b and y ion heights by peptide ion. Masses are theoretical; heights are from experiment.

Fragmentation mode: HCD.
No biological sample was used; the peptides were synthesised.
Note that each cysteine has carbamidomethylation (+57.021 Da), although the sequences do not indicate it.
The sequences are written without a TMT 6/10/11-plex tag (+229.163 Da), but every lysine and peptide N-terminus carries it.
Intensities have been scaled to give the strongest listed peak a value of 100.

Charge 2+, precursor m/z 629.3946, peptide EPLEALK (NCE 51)
359.213(100.00) <b1>
376.276(64.99) <y1>
456.266(34.01) <b2>
489.360(26.00) <y2>
560.397(23.00) <y3>
569.350(20.00) <b3>
689.440(11.00) <y4>
698.392(30.00) <b4>
769.429(7.00) <b5>
802.524(5.00) <y5>
899.576(6.00) <y6>

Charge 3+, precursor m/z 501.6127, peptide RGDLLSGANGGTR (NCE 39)
175.119(31.01) <y1>
193.639(4.00) <b1²⁺>
222.150(2.00) <b2²⁺>
276.167(2.00) <y2>
279.664(100.00) <b3²⁺>
333.188(2.00) <y3>
336.206(9.00) <b4²⁺>
386.271(2.00) <b1>
390.210(9.00) <y4>
392.748(4.00) <b5²⁺>
436.264(3.00) <b6²⁺>
443.293(2.00) <b2>
464.774(8.00) <b7²⁺>
500.293(4.00) <b8²⁺>
504.252(8.00) <y5>
557.314(5.00) <b9²⁺>
558.320(15.00) <b3>
575.290(6.00) <y6>
585.825(2.00) <b10²⁺>
614.336(2.00) <b11²⁺>
632.311(12.00) <y7>
671.404(6.00) <b4>
719.343(18.01) <y8>
832.427(5.00) <y9>
928.541(3.00) <b7>
945.511(5.00) <y10>

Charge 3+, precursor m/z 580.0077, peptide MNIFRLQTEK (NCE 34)
361.211(28.56) <b1>
376.276(64.31) <y1>
446.257(57.13) <b5²⁺>
475.254(28.56) <b2>
502.799(7.14) <b6²⁺>
505.318(42.85) <y2>
566.829(14.28) <b7²⁺>
575.843(28.56) <y7²⁺>
588.338(100.00) <b3>
606.366(85.69) <y3>
617.352(14.28) <b8²⁺>
632.385(14.28) <y8²⁺>
681.874(35.72) <b9²⁺>
689.406(57.13) <y9²⁺>
734.425(42.85) <y4>
735.406(28.56) <b4>
847.509(35.72) <y5>

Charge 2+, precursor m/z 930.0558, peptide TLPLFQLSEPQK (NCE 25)
444.302(4.00) <b2>
601.387(3.00) <y3>
817.462(1.00) <y5>
930.546(100.00) <y6>
1258.724(2.00) <b9>
1415.810(3.00) <y10>

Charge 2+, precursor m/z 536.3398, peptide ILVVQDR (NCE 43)
175.119(100.00) <y1>
290.146(8.00) <y2>
343.254(46.00) <b1>
418.204(5.00) <y3>
456.338(60.99) <b2>
517.273(7.00) <y4>
555.407(47.00) <b3>
616.341(8.00) <y5>
654.475(11.00) <b4>
729.425(15.00) <y6>
782.534(2.00) <b5>

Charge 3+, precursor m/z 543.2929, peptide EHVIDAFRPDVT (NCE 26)
110.071(8.00) <imm H>
120.066(27.00) <y1>
219.134(3.00) <y2>
248.639(21.00) <b2²⁺>
298.174(71.00) <b3²⁺>
354.716(39.99) <b4²⁺>
359.213(3.00) <b1>
412.229(58.01) <b5²⁺>
431.214(8.00) <y4>
447.748(13.00) <b6²⁺>
496.272(100.00) <b2>
517.269(9.00) <y9²⁺>
587.315(8.00) <y5>
595.340(66.02) <b3>
599.333(18.99) <b8²⁺>
705.372(40.99) <b10²⁺>
734.383(16.00) <y6>
754.907(42.99) <b11²⁺>
805.420(27.00) <y7>
920.447(91.02) <y8>
1033.531(27.00) <y9>

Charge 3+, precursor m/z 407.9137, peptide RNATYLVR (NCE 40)
175.119(100.00) <y1>
193.639(12.00) <b1²⁺>
250.661(4.00) <b2²⁺>
274.187(13.00) <y2>
286.179(1.00) <b3²⁺>
336.703(12.00) <b4²⁺>
386.271(5.00) <b1>
387.271(18.01) <y3>
418.235(13.00) <b5²⁺>
418.735(6.00) <y7²⁺>
474.777(4.00) <b6²⁺>
550.335(20.00) <y4>
651.382(7.00) <y5>
672.399(4.00) <b4>
722.420(4.00) <y6>
835.462(5.00) <b5>
836.462(8.00) <y7>